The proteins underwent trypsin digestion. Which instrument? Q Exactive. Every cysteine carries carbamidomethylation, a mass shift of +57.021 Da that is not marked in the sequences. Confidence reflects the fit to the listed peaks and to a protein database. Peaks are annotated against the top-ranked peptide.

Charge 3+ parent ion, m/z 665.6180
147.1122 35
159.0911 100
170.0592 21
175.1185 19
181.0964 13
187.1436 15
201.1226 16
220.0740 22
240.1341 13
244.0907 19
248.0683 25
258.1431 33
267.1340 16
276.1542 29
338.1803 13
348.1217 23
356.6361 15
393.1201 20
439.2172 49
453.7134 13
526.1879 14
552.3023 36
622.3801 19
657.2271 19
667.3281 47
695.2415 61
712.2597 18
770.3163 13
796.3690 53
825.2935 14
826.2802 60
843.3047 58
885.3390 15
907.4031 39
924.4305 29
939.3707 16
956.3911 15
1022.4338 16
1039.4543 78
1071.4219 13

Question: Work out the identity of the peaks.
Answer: y1 at 147.1122 | y2 at 276.1542 | y3 at 439.2172 | y4 at 552.3023 | y5 at 667.3281 | y6 at 796.3690 | y7 at 924.4305 | y8 at 1039.4543 | b6 at 712.2597 | b6(2+) at 356.6361 | b7 at 843.3047 | b8 at 956.3911 | b9 at 1071.4219 | y2-H2O at 258.1431 | y7-NH3 at 907.4031 | y7-H2O(2+) at 453.7134 | y8-NH3 at 1022.4338 | b6-NH3 at 695.2415 | b6-NH3(2+) at 348.1217 | b7-H2O at 825.2935 | b7-NH3 at 826.2802 | b8-NH3 at 939.3707 | DQ internal at 244.0907 | imm(W) at 159.0911

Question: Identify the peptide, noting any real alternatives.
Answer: WN[+0.9840]GHTDMIDQEDLYEK (95%)

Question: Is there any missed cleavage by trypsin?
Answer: Missed sites: 0.

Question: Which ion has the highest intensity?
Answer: Ion imm(W) is the peak at m/z 159.0911: the immonium ion of tryptophan.